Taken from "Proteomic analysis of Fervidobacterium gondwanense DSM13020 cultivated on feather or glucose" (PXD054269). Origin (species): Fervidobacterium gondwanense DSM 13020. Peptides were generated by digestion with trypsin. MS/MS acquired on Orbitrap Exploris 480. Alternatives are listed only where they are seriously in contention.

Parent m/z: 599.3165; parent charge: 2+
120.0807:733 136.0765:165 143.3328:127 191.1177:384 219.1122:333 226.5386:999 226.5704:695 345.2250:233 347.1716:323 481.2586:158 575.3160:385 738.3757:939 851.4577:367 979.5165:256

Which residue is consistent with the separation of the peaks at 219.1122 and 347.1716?
Subtraction gives 128.0594, which matches the residue mass of glutamine (Q) (128.0586).

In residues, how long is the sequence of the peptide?
Residue count: 10.

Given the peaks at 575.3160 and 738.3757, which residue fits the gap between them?
The gap comes to 163.0597. The residue that fits is tyrosine (Y), residue mass 163.0633.

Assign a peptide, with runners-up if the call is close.
FAQIYTEGLR (confidence 0.99)

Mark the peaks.
120.0807 [immonium F], 136.0765 [immonium Y], 191.1177 [a2], 219.1122 [b2], 345.2250 [y3], 347.1716 [b3], 481.2586 [y8-H2O++], 575.3160 [y5], 738.3757 [y6], 851.4577 [y7], 979.5165 [y8]

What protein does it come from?
Perosamine synthetase (SAMN02745226_00109, A0A1M7RSJ3), residues 254 to 263.

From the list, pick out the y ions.
y3, y5, y6, y7 and y8.